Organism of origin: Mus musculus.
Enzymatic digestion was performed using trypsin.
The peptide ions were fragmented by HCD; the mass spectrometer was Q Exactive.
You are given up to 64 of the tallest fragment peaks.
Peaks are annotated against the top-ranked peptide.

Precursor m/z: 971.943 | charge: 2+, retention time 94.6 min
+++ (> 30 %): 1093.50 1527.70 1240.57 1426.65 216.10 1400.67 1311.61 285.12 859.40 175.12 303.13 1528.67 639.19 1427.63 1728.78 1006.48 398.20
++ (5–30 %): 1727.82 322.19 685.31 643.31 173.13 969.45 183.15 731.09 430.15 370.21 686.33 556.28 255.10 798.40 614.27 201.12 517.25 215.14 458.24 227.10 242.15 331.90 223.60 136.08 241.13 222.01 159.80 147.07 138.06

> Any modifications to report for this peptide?
Affirmative: deamidation on N6.

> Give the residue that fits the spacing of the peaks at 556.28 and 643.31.
It works out to 87.03, which fits serine (S) (residue mass 87.03).

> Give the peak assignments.
y(1): 175.12
y(2): 322.19
y(4): 556.28
y(5): 643.31
y(7): 859.40
y(8): 1006.48
y(9): 1093.50
y(10): 1240.57
y(11): 1311.61
y(12): 1426.65
y(13): 1527.70
y(15): 1727.82
b(2): 216.10
b(3): 303.13
b(3)-H2O: 285.12
b(4)-H2O: 398.20
b(6)-H2O: 614.27
b(7)-H2O: 685.31
SL-CO internal: 173.13
SL internal: 201.12
LT internal: 215.14

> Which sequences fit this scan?
SQSLTN[+0.9840]AFSFSESSFFR (prob. 99%)

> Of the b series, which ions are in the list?
b2 and b3.